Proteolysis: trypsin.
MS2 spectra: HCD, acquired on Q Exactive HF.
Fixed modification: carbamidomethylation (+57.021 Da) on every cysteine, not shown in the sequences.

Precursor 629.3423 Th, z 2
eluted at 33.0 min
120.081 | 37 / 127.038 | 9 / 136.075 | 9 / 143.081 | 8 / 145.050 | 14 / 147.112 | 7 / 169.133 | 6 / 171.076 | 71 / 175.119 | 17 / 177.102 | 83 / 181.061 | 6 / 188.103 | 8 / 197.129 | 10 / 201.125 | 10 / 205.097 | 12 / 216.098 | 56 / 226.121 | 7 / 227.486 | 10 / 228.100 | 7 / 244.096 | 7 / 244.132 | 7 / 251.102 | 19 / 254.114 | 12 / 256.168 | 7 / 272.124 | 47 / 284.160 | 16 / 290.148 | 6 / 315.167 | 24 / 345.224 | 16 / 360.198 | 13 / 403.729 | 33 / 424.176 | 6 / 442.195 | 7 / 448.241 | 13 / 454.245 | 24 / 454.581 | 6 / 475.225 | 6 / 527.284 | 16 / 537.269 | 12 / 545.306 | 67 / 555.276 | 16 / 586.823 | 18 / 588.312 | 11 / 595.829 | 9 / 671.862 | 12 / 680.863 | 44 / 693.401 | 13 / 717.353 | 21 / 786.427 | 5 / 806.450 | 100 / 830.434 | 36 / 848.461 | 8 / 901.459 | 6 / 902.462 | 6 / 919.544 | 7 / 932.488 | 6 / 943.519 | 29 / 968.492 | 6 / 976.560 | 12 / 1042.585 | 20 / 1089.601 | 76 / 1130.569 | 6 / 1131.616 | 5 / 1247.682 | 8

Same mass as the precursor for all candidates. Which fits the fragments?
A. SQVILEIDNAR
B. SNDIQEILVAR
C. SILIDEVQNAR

Answer: A
b and y ions that find a matching peak: 10 for A, 2 for B and 3 for C.

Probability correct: 99%
Explained peaks:
- 175.119: y1+
- 360.198: y3+
- 475.225: y4+
- 588.312: y5+
- 717.353: y6+
- 830.434: y7+
- 943.519: y8+
- 1042.585: y9+
- 216.098: b2+
- 315.167: b3+
- 188.103: a2+